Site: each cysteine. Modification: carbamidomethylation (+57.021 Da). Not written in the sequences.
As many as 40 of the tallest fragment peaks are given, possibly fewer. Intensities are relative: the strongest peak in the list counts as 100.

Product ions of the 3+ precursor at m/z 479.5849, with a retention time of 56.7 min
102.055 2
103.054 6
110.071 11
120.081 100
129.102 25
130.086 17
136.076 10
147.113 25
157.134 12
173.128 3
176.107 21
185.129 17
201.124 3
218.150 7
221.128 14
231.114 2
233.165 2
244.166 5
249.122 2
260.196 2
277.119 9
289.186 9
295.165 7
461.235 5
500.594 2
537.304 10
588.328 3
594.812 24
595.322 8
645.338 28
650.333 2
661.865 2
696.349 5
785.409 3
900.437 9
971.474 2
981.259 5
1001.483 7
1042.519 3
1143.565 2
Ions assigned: 102.055: imm(E); 120.081: imm(F); 129.102: y1-H2O; 130.086: y1-NH3; 147.113: y1; 201.124: y2-NH3; 218.150: y2; 221.128: a2; 231.114: b2-H2O; 249.122: b2; 289.186: y3; 461.235: y5; 537.304: y10²⁺; 594.812: y11²⁺; 645.338: y12²⁺
Proposed sequence: FTDTERLIGDAAK
Conf.: 99%
Bonds covered: 7 of 12
Measured neutral mass: 1435.733 Da
Residues whose order the peaks leave open: T4-I8, G9-D10

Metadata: Organism: Homo sapiens. Fragmented using HCD.